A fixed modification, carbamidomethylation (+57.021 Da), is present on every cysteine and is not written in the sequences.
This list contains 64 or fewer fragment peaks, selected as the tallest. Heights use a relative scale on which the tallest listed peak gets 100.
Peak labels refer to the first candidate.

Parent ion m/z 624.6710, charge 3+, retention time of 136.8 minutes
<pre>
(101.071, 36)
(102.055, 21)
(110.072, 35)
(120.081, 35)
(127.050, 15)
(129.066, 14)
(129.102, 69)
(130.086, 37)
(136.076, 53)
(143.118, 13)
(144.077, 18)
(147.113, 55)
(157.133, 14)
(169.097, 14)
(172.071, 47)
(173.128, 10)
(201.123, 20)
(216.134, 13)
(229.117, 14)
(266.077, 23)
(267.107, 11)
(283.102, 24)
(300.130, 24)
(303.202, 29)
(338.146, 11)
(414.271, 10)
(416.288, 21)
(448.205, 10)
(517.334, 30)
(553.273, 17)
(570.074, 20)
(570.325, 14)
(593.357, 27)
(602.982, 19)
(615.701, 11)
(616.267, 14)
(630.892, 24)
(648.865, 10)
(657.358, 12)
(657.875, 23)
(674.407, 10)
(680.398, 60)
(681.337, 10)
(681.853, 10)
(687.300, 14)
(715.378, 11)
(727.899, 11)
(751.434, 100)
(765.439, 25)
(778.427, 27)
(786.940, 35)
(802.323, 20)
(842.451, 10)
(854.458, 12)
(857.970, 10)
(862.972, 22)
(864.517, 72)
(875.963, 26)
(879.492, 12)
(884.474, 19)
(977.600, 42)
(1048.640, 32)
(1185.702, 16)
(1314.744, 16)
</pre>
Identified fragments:
y(1): 147.113
y(3): 303.202
y(4): 416.288
y(5): 517.334
y(6): 680.398
y(7): 751.434
y(8): 864.517
y(9): 977.600
y(10): 1048.640
y(11): 1185.702
y(11) 2+: 593.357
y(12): 1314.744
y(12) 2+: 657.875
y(14) 2+: 786.940
y(16) 2+: 879.492
b(2): 172.071
b(3): 300.130
b(6): 687.300
b(8) 2+: 448.205
y(1)-H2O: 129.102
y(1)-NH3: 130.086
y(12)-H2O 2+: 648.865
y(13)-NH3 2+: 727.899
y(14)-NH3 2+: 778.427
y(15)-NH3 2+: 842.451
b(3)-NH3: 283.102
a(2): 144.077
internal EH: 267.107
internal EHA: 338.146
immonium Q: 101.071
immonium E: 102.055
immonium H: 110.072
immonium Y: 136.076
Leading candidate: NGQTR[Deamidated]EHALLAYTLGVK
ID confidence: 0.90
Precursor error: +0.6 ppm
Matched intensity: 68%

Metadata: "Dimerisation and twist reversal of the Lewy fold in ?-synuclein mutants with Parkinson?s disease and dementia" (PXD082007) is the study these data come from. Sample origin: Homo sapiens. The sample: material: brain; extract: sarkosyl-insoluble fraction; clinical group: Parkinson's disease; method: label-free LC-MS/MS, Q Exactive Plus. The proteins underwent trypsin digestion. Fragmentation type: HCD.